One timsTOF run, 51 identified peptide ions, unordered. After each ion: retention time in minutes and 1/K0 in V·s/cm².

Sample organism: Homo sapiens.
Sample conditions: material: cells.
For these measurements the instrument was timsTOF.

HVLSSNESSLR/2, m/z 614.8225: 9.9 min, 1/K0 0.950
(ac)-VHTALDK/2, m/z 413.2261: 12.8 min, 1/K0 0.784
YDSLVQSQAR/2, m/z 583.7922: 16.7 min, 1/K0 0.887
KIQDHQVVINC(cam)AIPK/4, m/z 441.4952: 25.9 min, 1/K0 0.813
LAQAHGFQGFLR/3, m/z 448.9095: 39.1 min, 1/K0 0.784
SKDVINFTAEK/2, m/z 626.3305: 23.7 min, 1/K0 0.952
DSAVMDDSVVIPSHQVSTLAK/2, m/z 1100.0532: 48.4 min, 1/K0 1.245
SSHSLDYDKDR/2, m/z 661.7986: 7.2 min, 1/K0 0.967
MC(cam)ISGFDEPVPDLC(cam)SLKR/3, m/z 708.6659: 61.7 min, 1/K0 0.967
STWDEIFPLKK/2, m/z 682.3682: 58.3 min, 1/K0 0.979
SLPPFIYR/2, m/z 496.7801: 53.3 min, 1/K0 0.838
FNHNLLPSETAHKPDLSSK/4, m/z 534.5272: 24.2 min, 1/K0 0.831
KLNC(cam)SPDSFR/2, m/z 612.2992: 13.2 min, 1/K0 0.924
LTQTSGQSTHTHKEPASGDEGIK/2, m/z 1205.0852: 7.0 min, 1/K0 1.239
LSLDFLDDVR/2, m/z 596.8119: 75.1 min, 1/K0 0.935
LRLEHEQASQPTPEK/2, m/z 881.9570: 9.3 min, 1/K0 1.113
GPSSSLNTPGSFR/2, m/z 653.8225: 25.1 min, 1/K0 0.941
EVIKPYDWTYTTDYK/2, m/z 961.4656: 47.9 min, 1/K0 1.169
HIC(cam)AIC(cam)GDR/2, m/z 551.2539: 9.4 min, 1/K0 0.872
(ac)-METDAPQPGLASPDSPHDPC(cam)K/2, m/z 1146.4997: 36.9 min, 1/K0 1.259
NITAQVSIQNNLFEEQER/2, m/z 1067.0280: 56.2 min, 1/K0 1.212
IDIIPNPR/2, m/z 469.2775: 30.1 min, 1/K0 0.860
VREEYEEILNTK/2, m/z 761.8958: 32.0 min, 1/K0 1.055
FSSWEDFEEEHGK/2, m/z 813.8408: 38.4 min, 1/K0 1.049
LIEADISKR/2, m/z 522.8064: 16.1 min, 1/K0 0.899
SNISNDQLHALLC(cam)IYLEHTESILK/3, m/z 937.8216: 84.3 min, 1/K0 1.142
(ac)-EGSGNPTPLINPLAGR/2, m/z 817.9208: 59.2 min, 1/K0 1.035
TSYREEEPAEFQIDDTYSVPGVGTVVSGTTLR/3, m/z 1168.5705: 68.9 min, 1/K0 1.117
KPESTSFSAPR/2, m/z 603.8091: 10.2 min, 1/K0 0.934
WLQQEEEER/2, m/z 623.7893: 18.7 min, 1/K0 0.943
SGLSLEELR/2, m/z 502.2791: 42.6 min, 1/K0 0.848
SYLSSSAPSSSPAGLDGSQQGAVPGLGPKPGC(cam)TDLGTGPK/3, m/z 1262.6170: 49.6 min, 1/K0 1.163
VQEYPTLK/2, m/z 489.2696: 22.4 min, 1/K0 0.856
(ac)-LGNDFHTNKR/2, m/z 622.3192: 12.3 min, 1/K0 0.941
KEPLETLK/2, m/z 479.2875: 14.1 min, 1/K0 0.856
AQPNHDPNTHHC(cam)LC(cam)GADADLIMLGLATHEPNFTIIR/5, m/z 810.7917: 72.3 min, 1/K0 1.062
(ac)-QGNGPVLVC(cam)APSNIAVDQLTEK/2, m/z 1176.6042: 66.1 min, 1/K0 1.264
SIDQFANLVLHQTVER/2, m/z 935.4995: 71.7 min, 1/K0 1.206
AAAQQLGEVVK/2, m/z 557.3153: 23.9 min, 1/K0 0.897
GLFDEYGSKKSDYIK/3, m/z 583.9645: 37.1 min, 1/K0 0.841
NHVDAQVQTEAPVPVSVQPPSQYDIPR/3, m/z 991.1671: 52.7 min, 1/K0 1.038
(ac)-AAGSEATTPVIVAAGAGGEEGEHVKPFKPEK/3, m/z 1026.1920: 42.6 min, 1/K0 1.224
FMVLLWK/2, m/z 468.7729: 73.9 min, 1/K0 0.827
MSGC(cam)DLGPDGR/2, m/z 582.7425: 14.2 min, 1/K0 0.898
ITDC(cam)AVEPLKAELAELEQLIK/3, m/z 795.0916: 88.6 min, 1/K0 0.954
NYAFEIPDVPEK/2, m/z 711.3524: 57.4 min, 1/K0 0.961
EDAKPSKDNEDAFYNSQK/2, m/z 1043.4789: 10.6 min, 1/K0 1.162
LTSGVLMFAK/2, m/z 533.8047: 52.0 min, 1/K0 0.874
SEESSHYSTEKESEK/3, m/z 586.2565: 6.6 min, 1/K0 0.850
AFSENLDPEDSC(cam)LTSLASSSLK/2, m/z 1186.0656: 66.9 min, 1/K0 1.299
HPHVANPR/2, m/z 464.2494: 6.3 min, 1/K0 0.838